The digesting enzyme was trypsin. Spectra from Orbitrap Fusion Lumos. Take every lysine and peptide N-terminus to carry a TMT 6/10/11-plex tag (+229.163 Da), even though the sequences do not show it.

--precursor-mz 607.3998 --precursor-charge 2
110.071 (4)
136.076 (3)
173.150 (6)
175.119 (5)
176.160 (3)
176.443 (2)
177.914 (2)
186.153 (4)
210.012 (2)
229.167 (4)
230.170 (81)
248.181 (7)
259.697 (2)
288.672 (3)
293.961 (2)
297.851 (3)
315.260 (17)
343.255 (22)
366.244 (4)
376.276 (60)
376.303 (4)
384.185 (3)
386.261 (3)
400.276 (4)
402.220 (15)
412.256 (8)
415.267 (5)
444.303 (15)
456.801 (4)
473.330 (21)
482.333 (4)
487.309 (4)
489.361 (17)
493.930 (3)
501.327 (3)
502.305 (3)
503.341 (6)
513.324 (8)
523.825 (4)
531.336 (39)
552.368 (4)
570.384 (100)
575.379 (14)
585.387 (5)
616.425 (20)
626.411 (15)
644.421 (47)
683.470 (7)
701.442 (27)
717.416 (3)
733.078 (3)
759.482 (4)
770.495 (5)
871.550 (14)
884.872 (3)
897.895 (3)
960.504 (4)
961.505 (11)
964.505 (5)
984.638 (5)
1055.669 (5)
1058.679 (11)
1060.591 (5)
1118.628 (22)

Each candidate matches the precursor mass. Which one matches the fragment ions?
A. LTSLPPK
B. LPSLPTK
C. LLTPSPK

Answer: A

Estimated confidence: high
Marked peaks:
230.170 intact tag
315.260 a1
343.255 b1
376.276 y1
444.303 b2
473.330 y2
503.341 a3
513.324 b3-H2O
531.336 b3
570.384 y3
616.425 a4
626.411 b4-H2O
644.421 b4
683.470 y4
770.495 y5
871.550 y6